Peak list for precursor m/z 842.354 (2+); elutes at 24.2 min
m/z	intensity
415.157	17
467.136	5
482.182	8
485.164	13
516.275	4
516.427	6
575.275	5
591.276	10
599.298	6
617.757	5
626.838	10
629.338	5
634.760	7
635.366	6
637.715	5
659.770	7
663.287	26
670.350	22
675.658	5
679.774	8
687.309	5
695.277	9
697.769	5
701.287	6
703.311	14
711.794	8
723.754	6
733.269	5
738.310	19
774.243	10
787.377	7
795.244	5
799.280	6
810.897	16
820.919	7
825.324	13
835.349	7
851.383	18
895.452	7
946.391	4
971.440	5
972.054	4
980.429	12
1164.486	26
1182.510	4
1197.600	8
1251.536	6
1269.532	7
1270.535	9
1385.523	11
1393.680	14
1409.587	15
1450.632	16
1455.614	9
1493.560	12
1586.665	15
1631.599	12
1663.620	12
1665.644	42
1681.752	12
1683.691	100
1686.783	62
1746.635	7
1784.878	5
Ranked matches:
#1 NNGESW(ox)ELM(ox)DSAGNK (90%)
Modified residues: oxidation on W6 and oxidation on M9
Elemental formula: C67H102N20O29S
Calculated mass: 1682.6842 Da
Matched intensity: 33%
Bond coverage: 7 of 14
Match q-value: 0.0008
Organism: Homo sapiens
Precursor neutral mass: 1682.693 Da
Fragment ions: {"y6": 591.276, "y7": 738.310, "y8": 851.383, "y9": 980.429, "y10": 1182.510, "y11": 1269.532, "y13": 1455.614, "b4": 415.157, "b8": 946.391, "y10-H2O": 1164.486, "y11-H2O": 1251.536, "b5-NH3": 485.164, "parent": 1683.691, "y11 M+1": 1270.535}

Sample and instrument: Organism of origin: Homo sapiens. Experimental condition: material: esophageal biopsy. Enzymatic digestion was performed using trypsin. Note that the instrument was timsTOF Pro 2.